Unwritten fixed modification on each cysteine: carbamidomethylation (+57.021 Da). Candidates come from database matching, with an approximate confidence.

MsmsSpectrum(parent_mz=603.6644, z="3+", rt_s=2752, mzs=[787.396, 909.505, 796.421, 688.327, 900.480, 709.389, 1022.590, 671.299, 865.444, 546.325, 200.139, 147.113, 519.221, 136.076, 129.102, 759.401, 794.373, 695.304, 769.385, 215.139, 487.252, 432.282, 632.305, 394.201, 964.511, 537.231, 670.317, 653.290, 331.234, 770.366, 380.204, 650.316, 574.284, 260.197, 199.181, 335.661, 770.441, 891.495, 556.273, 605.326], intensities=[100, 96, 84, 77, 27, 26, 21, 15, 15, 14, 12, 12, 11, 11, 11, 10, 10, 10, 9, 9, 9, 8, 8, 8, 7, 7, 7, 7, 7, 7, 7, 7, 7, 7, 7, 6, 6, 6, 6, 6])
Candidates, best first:
  KDATASNVILSYNTAIK (confidence 0.99)
Mods: none
Intensity explained: 82%
Bond coverage: 12 of 16
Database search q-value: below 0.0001
Organism: Sulfurospirillum multivorans
Order taken from the database: K1-A5
Annotation:
m/z 147.113: y1
m/z 260.197: y2
m/z 331.234: y3
m/z 432.282: y4
m/z 546.325: y5
m/z 709.389: y6
m/z 796.421: y7
m/z 909.505: y8
m/z 1022.590: y9
m/z 487.252: b5
m/z 574.284: b6
m/z 688.327: b7
m/z 787.396: b8
m/z 394.201: b8++
m/z 900.480: b9
m/z 129.102: y1-H2O
m/z 891.495: y8-H2O
m/z 556.273: b6-H2O
m/z 670.317: b7-H2O
m/z 671.299: b7-NH3
m/z 335.661: b7-H2O++
m/z 769.385: b8-H2O
m/z 770.366: b8-NH3
m/z 759.401: a8
m/z 136.076: imm Y

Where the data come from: The study's record names Sulfurospirillum multivorans and Sulfurospirillum cavolei NBRC 109482. Proteomics of Sulfurospirillum multivorans and Sulfurospirillum cavolei to study fermentative hydrogen production. Cells were grown on pyruvate alone (fermentation) or pyruvate with fumarate as electron acceptor (respiration), and their proteomes were compared to identify the hydrogenase and enzymes involved in fermentation. Experimental condition: material: cells; extract: crude extract, short SDS gel cleanup. Proteolysis was carried out with trypsin. Fragmentation by HCD; spectra measured on Orbitrap Fusion.